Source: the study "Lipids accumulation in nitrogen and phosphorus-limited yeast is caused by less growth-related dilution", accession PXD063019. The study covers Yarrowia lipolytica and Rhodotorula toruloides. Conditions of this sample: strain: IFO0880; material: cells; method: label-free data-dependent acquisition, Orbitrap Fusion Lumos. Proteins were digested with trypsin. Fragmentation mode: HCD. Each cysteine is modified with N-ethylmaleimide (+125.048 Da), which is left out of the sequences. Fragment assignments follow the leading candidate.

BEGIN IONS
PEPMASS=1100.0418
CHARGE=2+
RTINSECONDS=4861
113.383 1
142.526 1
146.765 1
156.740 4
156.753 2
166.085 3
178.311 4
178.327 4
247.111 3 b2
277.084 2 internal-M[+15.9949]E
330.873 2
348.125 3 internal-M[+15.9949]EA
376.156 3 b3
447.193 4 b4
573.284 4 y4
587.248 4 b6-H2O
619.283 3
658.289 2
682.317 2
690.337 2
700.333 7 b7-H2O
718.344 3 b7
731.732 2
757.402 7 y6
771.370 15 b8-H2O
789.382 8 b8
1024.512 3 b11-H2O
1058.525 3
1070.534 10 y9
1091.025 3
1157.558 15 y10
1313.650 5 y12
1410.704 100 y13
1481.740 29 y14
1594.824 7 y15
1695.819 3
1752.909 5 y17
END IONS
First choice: VM[+15.9949]EAGTLAPGVSPTDIAGLCR (confidence 99%)
Modified residues: oxidation on M2
Calculated monoisotopic mass: 2198.0711 Da
Explained intensity: 85%
Bonds covered: 11 of 20
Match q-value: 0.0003
Protein: CFEM domain-containing protein (FGENESH: predicted gene_3.91, A0A0K3C7W0)
Location: 37-57
Neutral mass: 2198.069 Da
Order taken from the database: V1-M2, G5-T6, G10-V11, P13-D15, I16-A17, G18-R21